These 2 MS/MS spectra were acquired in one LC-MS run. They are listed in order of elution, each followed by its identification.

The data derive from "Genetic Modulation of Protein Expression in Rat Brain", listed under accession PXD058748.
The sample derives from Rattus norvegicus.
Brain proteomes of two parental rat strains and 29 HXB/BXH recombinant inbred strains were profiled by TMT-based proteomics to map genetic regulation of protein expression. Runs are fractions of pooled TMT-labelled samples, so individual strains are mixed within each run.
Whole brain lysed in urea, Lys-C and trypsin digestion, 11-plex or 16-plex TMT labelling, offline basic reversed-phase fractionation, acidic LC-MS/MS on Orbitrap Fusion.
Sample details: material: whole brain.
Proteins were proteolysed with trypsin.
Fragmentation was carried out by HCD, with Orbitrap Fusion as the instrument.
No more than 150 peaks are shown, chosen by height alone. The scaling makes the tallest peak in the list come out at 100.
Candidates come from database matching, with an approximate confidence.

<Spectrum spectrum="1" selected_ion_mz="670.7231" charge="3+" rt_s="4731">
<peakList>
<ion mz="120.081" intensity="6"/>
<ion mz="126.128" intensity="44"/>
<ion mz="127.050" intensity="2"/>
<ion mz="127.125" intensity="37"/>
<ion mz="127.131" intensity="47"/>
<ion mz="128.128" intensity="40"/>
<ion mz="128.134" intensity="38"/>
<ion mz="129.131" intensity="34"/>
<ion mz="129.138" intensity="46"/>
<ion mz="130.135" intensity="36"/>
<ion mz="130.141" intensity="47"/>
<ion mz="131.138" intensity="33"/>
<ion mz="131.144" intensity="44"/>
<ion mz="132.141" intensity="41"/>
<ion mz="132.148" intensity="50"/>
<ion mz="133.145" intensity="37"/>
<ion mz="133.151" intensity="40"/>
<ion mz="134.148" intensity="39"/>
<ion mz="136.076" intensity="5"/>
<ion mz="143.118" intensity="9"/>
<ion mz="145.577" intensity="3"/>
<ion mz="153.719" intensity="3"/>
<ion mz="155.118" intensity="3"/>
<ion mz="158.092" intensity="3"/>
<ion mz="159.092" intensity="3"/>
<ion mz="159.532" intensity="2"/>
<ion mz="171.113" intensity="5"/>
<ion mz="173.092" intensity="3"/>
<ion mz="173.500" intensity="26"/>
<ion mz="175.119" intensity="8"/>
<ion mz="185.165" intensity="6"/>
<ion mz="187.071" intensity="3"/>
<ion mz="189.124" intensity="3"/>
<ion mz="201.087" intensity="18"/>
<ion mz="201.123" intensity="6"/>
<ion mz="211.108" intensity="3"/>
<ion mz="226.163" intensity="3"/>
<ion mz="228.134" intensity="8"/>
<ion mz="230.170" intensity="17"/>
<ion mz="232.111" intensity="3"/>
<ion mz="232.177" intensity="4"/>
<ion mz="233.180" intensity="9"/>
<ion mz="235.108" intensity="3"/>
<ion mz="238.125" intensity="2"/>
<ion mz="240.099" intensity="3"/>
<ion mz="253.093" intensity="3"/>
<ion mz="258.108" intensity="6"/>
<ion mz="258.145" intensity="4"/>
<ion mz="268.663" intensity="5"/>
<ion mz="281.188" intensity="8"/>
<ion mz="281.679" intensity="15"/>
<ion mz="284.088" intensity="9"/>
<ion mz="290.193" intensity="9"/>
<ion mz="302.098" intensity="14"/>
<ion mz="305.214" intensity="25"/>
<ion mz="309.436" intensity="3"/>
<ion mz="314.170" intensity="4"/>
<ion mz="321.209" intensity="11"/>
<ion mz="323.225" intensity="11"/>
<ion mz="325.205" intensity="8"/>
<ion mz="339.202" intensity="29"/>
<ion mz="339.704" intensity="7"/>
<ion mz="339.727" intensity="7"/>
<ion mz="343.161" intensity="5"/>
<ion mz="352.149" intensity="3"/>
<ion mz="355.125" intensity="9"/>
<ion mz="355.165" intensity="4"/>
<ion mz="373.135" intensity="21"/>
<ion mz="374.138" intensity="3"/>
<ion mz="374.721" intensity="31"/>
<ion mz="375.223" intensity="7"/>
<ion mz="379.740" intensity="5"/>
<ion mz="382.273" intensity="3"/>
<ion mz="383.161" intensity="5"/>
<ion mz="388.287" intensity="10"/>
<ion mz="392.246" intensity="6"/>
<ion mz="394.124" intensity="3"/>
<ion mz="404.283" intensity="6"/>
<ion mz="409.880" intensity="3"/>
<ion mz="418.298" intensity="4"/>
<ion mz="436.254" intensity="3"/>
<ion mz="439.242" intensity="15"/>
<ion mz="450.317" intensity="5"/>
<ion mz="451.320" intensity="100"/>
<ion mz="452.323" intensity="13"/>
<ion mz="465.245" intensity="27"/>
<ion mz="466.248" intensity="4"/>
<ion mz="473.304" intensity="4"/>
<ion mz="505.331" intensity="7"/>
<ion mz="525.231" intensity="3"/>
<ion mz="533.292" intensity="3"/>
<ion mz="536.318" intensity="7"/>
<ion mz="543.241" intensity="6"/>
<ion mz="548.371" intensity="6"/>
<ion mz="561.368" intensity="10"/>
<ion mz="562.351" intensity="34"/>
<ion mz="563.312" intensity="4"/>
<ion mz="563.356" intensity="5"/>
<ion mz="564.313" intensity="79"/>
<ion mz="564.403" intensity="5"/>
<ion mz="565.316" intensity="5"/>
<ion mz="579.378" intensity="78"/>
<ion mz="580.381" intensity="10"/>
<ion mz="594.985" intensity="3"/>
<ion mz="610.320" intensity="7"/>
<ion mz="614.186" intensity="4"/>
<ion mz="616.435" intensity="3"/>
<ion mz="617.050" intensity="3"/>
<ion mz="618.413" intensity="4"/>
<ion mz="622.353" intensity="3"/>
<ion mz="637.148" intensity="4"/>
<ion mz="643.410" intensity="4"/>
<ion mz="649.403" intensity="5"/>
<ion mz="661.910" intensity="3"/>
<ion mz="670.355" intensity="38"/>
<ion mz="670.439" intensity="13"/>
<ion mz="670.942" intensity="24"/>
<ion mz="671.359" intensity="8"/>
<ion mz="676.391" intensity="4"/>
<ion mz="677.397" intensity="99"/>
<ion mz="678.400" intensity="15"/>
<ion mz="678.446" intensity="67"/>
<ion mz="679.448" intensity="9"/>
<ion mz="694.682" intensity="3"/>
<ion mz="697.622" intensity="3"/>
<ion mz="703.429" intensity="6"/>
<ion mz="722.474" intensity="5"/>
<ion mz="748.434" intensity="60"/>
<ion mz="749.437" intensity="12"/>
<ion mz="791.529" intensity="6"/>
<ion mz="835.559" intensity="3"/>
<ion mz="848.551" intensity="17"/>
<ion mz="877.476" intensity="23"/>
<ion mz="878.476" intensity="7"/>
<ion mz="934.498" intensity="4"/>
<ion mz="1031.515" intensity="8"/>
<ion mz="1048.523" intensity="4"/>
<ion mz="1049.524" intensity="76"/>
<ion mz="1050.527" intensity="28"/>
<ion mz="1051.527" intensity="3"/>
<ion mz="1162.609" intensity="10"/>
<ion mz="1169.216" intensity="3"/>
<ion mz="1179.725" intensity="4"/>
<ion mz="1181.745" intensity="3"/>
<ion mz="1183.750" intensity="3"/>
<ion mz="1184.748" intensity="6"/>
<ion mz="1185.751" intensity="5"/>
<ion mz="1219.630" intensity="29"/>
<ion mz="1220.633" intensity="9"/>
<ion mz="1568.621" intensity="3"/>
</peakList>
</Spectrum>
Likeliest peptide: [TMTpro]-C[Carbamidomethyl]VIAEGDLGIVQK[TMTpro] - 99%
Explained intensity: 75% | Species: Rattus norvegicus | Order not fixed by the main ion series: none
Peaks accounted for: [(126.128, "reporter ion"), (127.125, "reporter ion"), (127.131, "reporter ion"), (128.128, "reporter ion"), (128.134, "reporter ion"), (129.131, "reporter ion"), (129.138, "reporter ion"), (130.135, "reporter ion"), (130.141, "reporter ion"), (131.138, "reporter ion"), (131.144, "reporter ion"), (132.141, "reporter ion"), (132.148, "reporter ion"), (133.145, "reporter ion"), (133.151, "reporter ion"), (134.148, "reporter ion"), (143.118, "internal-LG-28"), (171.113, "internal-LG"), (173.092, "internal-AE-28"), (187.071, "internal-EG"), (201.087, "internal-AE"), (226.163, "y1^2"), (228.134, "internal-VQ"), (240.099, "internal-AEG-18"), (258.108, "internal-AEG"), (281.679, "y2-17^2"), (284.088, "internal-EGD-18"), (290.193, "y2^2"), (302.098, "internal-EGD"), (305.214, "whole tag"), (314.170, "internal-IAE"), (339.727, "y3^2"), (343.161, "internal-GDLG"), (373.135, "internal-AEGD"), (374.138, "internal-AEGD 13C"), (451.320, "y1"), (452.323, "y1 13C"), (465.245, "b1"), (466.248, "b1 13C"), (536.318, "a2"), (561.368, "y2-18"), (562.351, "y2-17"), (563.356, "y2-17 13C"), (564.313, "b2"), (565.316, "b2 13C"), (579.378, "y2"), (580.381, "y2 13C"), (649.403, "a3"), (677.397, "b3"), (678.400, "b3 13C"), (678.446, "y3"), (679.448, "y3 13C"), (748.434, "b4"), (749.437, "b4 13C"), (791.529, "y4"), (848.551, "y5"), (877.476, "b5"), (878.476, "b5 13C"), (934.498, "b6"), (1031.515, "b7-18"), (1049.524, "b7"), (1050.527, "b7 13C"), (1051.527, "b7 13C2"), (1162.609, "b8"), (1219.630, "b9"), (1220.633, "b9 13C")]

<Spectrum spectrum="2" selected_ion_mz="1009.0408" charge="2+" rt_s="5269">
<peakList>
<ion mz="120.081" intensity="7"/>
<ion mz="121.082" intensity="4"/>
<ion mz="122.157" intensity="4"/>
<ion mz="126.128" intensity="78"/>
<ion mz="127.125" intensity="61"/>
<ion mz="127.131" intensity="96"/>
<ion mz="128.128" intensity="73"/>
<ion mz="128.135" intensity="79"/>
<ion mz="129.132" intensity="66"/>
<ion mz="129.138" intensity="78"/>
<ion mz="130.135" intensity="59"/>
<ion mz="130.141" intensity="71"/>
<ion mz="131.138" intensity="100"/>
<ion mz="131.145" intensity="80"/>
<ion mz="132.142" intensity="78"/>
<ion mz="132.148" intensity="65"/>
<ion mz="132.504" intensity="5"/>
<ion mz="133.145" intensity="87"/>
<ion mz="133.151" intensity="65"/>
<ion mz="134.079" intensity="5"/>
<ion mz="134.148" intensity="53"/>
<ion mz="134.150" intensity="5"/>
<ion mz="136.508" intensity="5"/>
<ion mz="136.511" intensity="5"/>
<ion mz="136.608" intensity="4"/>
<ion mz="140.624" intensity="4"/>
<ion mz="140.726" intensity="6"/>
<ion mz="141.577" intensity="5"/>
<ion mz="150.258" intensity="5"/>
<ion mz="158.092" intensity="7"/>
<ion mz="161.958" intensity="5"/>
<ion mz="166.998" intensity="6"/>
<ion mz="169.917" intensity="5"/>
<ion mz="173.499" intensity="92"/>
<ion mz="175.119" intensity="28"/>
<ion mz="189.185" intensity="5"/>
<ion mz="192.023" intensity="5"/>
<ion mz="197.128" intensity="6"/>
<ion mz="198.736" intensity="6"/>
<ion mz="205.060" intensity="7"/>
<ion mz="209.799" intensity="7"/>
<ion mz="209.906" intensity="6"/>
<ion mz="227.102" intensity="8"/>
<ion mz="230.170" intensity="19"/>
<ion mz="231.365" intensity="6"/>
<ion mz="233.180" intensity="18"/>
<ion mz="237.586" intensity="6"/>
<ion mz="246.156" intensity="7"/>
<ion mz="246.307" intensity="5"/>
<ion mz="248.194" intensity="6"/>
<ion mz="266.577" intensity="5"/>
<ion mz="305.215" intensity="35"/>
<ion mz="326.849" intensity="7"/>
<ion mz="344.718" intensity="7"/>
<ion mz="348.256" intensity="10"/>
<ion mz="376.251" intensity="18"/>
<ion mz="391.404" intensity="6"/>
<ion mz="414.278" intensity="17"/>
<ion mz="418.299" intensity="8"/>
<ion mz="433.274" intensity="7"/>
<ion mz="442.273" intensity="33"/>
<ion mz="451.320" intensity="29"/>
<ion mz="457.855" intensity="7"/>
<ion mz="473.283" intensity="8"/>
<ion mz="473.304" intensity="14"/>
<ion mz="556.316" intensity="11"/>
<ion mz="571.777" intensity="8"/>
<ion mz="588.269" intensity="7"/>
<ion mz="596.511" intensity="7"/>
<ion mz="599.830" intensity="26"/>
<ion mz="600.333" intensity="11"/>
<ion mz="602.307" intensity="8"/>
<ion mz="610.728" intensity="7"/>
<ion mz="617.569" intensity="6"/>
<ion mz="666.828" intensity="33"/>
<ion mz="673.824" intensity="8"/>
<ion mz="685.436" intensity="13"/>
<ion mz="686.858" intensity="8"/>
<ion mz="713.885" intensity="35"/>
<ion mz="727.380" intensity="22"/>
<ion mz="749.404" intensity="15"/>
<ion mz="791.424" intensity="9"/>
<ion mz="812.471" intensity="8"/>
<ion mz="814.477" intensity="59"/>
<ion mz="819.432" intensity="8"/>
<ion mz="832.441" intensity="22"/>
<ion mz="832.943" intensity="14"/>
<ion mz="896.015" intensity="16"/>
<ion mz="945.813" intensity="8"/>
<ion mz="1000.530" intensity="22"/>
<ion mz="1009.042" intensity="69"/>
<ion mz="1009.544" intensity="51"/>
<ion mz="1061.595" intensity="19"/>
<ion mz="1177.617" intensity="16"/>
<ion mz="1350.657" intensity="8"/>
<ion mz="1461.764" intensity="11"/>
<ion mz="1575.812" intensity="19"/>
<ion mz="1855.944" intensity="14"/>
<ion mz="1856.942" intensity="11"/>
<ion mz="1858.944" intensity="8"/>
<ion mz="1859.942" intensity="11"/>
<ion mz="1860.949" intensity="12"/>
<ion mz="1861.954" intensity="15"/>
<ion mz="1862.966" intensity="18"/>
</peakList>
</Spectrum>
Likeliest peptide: [TMTpro]-HNGNITFDEIVNIAR - 99%
Explained intensity: 70% | Order not fixed by the main ion series: G3-N4, T6-D8, I10-V11, N12-I13
Peaks accounted for: [(120.081, "F immonium"), (126.128, "reporter ion"), (127.125, "reporter ion"), (127.131, "reporter ion"), (128.128, "reporter ion"), (128.135, "reporter ion"), (129.132, "reporter ion"), (129.138, "reporter ion"), (130.135, "reporter ion"), (130.141, "reporter ion"), (131.138, "reporter ion"), (131.145, "reporter ion"), (132.142, "reporter ion"), (132.148, "reporter ion"), (133.145, "reporter ion"), (133.151, "reporter ion"), (134.148, "reporter ion"), (134.150, "reporter ion"), (158.092, "y1-17"), (175.119, "y1"), (246.156, "y2"), (305.215, "whole tag"), (414.278, "a1"), (442.273, "b1"), (473.283, "y4"), (556.316, "b2"), (602.307, "b8^2"), (666.828, "b9^2"), (685.436, "y6"), (727.380, "b4"), (814.477, "y7"), (1000.530, "parent-17^2"), (1009.042, "parent^2"), (1009.544, "parent^2 13C"), (1177.617, "y10"), (1461.764, "y13"), (1575.812, "y14")]